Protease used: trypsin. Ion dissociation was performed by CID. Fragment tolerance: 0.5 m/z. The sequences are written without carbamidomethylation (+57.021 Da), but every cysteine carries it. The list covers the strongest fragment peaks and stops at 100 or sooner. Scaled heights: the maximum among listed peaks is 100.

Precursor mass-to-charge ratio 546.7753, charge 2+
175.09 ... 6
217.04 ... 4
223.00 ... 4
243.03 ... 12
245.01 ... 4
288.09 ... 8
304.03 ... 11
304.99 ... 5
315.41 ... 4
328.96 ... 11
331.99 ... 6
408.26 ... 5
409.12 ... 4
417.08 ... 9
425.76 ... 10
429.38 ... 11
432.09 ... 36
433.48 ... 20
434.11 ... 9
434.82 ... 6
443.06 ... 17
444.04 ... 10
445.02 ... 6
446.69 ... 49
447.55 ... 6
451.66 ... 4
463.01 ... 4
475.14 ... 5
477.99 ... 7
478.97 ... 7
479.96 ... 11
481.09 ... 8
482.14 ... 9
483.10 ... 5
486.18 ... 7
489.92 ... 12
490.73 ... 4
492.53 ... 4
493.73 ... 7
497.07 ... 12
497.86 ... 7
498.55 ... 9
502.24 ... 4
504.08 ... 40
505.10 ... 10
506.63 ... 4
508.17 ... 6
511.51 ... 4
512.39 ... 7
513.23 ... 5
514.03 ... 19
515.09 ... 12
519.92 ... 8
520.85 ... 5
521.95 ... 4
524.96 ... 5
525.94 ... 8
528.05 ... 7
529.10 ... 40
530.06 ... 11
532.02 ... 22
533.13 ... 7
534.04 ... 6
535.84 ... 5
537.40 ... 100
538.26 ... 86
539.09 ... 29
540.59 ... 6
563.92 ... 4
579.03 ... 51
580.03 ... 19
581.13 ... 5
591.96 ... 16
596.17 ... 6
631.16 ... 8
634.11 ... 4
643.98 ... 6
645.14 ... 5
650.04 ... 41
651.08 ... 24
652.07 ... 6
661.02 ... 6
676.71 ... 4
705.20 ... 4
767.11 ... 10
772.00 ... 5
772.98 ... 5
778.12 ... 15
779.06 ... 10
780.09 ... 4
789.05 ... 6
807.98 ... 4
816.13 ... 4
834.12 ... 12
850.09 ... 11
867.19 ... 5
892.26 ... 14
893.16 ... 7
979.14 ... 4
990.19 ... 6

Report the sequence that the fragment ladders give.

The 2+ precursor ion, m/z 546.7753, has neutral mass 1091.536 Da.

y ions: C-terminus first, starting mass water plus a proton (19.018):
y1 175.09: +156.07 = R
y2 304.03: +128.94 = E
y3 432.09: +128.06 = K/Q
y4 579.03: +146.94 = F
y5 650.04: +71.01 = A
y6 778.12: +128.08 = K/Q
y7 892.26: +114.14 = N
From the final y ion to the whole peptide (MH+): 200.28 = maybe A + E, or L/I + S, or T + V; order not shown

For the b series, read from the N-terminus and start from a proton (1.007):
b ion 443.06: +442.05 = a gap (residues unknown)
b ion 514.03: +70.97 = A

So far the sequence reads [200.28 Da]N(K/Q)AF(K/Q)ER, with masses in place of the unread parts.

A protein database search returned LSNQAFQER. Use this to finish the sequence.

200.28: LS, 200.116 by calculation
Peptide mass: 1091.536 Da (calculated).

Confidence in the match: 99%
Peak identities:
175.09  y1
304.03  y2
432.09  y3
443.06  b4
446.69  y7²⁺
497.07  b5-NH3
514.03  b5
537.40  p-H2O²⁺
579.03  y4
580.03  y4 iso1
650.04  y5
778.12  y6
892.26  y7
893.16  y7 iso1